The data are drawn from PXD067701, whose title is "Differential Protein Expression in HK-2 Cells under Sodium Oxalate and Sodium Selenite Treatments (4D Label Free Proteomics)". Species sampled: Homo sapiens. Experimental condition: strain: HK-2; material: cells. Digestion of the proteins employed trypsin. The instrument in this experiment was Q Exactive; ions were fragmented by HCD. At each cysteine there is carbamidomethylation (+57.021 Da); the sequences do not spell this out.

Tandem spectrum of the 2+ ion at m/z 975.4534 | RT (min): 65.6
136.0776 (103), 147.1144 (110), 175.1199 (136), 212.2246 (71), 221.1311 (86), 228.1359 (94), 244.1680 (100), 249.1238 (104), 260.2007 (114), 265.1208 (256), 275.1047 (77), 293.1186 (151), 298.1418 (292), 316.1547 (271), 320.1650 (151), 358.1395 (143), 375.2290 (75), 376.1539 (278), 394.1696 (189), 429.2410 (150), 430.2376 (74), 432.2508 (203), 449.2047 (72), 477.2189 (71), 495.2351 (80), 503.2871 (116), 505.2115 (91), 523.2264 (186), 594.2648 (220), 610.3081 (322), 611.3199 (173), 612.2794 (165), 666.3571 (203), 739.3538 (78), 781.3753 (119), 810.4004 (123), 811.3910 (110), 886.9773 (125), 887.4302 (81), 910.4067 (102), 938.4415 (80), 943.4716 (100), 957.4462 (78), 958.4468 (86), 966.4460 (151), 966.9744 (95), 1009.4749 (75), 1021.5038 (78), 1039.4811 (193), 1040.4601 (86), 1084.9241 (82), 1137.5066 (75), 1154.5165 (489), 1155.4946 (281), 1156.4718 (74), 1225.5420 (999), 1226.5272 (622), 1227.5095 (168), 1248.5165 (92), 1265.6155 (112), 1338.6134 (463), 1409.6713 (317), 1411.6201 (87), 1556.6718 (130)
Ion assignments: Imm-Y 136.0776 | y1 147.1144 | a2 265.1208 | b2-H2O 275.1047 | b2 293.1186 | int(TFA) 320.1650 | y3 375.2290 | b3-H2O 376.1539 | b3 394.1696 | y4 432.2508 | y5 503.2871 | b4-H2O 523.2264 | b5-H2O 594.2648 | b5 612.2794 | y6 666.3571 | y7 781.3753 | y8 910.4067 | precursor-H2O^2+ 966.4460 | y9 1039.4811 | b9 1040.4601 | y10 1154.5165 | y11 1225.5420 | y12 1338.6134 | y13 1409.6713
Sequence: EYTFAIADEEDYAGEVK, probability 0.99
Modifications: none | Formula: C87H124N18O33 | Intensity explained: 51% | Cleavages seen: 14 of 16 | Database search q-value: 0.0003 | From protein: Protein disulfide-isomerase A4 (PDIA4, P13667) | Specificity: one end was not made by the enzyme | Order not shown by the fragments: E1-Y2, E15-V16